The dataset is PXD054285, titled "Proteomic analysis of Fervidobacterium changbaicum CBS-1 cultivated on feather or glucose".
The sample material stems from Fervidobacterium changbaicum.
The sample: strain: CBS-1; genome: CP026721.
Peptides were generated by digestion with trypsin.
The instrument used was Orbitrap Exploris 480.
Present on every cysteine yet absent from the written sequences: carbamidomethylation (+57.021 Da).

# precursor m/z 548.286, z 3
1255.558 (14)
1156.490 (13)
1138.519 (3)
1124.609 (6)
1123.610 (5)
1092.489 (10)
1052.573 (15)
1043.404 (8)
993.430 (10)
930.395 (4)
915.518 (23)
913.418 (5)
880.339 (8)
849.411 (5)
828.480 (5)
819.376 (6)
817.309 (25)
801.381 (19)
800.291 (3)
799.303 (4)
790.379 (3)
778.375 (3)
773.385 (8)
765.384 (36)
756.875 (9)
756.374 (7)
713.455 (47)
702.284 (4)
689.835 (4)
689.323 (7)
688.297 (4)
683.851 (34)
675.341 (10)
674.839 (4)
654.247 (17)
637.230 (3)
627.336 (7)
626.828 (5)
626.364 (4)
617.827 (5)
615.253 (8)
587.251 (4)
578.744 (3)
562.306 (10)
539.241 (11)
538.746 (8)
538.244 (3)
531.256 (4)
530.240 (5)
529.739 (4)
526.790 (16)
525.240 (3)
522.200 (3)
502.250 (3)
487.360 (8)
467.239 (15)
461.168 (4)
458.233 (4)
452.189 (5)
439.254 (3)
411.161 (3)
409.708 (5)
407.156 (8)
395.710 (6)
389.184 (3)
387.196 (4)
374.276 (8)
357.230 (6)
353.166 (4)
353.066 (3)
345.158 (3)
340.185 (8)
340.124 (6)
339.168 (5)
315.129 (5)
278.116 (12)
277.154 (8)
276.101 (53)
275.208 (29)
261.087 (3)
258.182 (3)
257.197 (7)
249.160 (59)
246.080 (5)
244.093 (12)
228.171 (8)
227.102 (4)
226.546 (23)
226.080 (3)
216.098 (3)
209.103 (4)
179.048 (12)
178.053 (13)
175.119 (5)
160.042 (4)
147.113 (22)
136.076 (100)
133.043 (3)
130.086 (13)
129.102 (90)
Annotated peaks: 147.11 -> y1; 275.21 -> y2; 374.28 -> y3; 487.36 -> y4; 713.46 -> y6; 357.23 -> y6^2+; 828.48 -> y7; 915.52 -> y8; 1052.57 -> y9; 526.79 -> y9^2+; 1123.61 -> y10; 562.31 -> y10^2+; 626.83 -> y11^2+; 683.85 -> y12^2+; 765.38 -> y13^2+; 277.15 -> b2; 930.40 -> b8; 1156.49 -> b10; 578.74 -> b10^2+; 129.10 -> y1-H2O; 130.09 -> y1-NH3; 257.20 -> y2-H2O; 258.18 -> y2-NH3; 617.83 -> y11-H2O^2+; 675.34 -> y12-NH3^2+; 756.37 -> y13-H2O^2+; 756.88 -> y13-NH3^2+; 249.16 -> a2; 209.10 -> internal AH; 216.10 -> internal NE-CO; 226.08 -> internal NE-H2O; 227.10 -> internal PE; 228.17 -> internal VK; 244.09 -> internal NE; 278.12 -> internal YN; 315.13 -> internal NEA; 340.12 -> internal HSD; 340.19 -> internal PEL; 407.16 -> internal YNE; 411.16 -> internal AHSD; 439.25 -> internal PELV; 452.19 -> internal NEAH; 136.08 -> imm Y; 627.34 -> y11^2+ M+1; 1124.61 -> y10 M+1
Matches:
#1 IYNEAHSDPELVKK - very high
Matched intensity: 63% | Bonds covered: 12 of 13 | Source protein: Probable glycine dehydrogenase (decarboxylating) subunit 2 (gcvPB, A0ABX5QRC0) | Residues: 439-452 | Observed mass: 1641.836 Da | Order taken from the database: P9-E10